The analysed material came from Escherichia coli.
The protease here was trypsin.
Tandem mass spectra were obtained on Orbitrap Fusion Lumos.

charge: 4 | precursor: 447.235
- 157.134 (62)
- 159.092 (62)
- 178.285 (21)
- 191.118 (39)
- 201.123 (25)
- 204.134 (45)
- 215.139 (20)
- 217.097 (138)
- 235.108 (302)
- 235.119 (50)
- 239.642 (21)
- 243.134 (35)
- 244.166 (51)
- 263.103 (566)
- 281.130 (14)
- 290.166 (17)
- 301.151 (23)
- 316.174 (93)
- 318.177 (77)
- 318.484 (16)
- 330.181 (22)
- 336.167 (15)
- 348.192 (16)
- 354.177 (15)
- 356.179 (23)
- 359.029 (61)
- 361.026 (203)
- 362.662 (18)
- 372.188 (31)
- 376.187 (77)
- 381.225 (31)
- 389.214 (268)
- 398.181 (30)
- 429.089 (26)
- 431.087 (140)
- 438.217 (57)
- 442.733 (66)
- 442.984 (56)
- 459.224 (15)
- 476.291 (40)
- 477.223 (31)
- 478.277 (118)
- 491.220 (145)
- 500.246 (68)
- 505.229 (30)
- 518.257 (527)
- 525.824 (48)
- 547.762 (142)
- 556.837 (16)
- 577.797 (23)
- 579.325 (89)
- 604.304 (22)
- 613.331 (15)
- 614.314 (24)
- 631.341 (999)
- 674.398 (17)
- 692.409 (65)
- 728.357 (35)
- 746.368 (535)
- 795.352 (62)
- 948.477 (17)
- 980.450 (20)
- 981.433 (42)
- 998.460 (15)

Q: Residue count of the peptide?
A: 15 residues long.

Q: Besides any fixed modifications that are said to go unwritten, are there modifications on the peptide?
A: No, there is none to report.

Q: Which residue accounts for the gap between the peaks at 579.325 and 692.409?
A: Subtraction gives 113.084, which matches the residue mass of leucine or isoleucine (L/I) (113.084).

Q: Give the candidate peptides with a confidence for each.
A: SHHQAYAWLLTPHPK
Match confidence: very strong
Also possible: none found

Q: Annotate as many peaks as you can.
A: 244.166 -> y2, 381.225 -> y3, 191.118 -> y3 2+, 478.277 -> y4, 239.642 -> y4 2+, 579.325 -> y5, 290.166 -> y5 2+, 692.409 -> y6, 281.130 -> b5 2+, 362.662 -> b6 2+, 795.352 -> b7, 398.181 -> b7 2+, 981.433 -> b8, 491.220 -> b8 2+, 547.762 -> b9 2+, 604.304 -> b10 2+, 674.398 -> y6-H2O, 442.733 -> precursor-H2O 4+, 159.092 -> imm W, 442.984 -> precursor-H2O 4+ isotope

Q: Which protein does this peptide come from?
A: Transcription-repair-coupling factor (mfd, P30958), residues 906 to 920.